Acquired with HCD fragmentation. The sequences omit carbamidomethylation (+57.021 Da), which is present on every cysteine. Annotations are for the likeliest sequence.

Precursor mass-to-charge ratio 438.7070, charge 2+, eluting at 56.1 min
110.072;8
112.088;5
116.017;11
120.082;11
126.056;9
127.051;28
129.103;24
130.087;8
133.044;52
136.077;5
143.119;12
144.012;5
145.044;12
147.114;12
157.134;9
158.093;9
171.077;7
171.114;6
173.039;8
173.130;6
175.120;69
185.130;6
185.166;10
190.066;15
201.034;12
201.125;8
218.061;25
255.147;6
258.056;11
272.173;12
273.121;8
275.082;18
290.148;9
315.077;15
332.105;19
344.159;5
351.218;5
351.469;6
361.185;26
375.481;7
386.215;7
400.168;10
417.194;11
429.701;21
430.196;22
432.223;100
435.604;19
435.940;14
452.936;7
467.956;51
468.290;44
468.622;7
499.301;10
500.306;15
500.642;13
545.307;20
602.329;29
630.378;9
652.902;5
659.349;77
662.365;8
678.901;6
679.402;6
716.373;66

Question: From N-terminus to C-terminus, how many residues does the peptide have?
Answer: Length: 9 residues.

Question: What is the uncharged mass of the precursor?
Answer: (m/z − 1.00728) × 2 = 875.399 Da.

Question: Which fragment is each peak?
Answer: imm R-17 at 112.088 | a1 at 133.044 | int. GI-28 at 143.119 | int. IA-28 at 157.134 | y1-17 at 158.093 | int. GI at 171.114 | y1 at 175.120 | int. IA at 185.130 | a2 at 190.066 | b2 at 218.061 | y2-17 at 273.121 | b3 at 275.082 | y2 at 290.148 | b4 at 332.105 | y3-17 at 344.159 | y3 at 361.185 | precursor-18^2 at 429.701 | precursor-17^2 at 430.196 | y4 at 432.223 | y5 at 545.307 | y6 at 602.329 | y7 at 659.349 | y8 at 716.373

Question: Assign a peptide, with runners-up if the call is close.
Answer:
1. CGGGIAADR - 0.99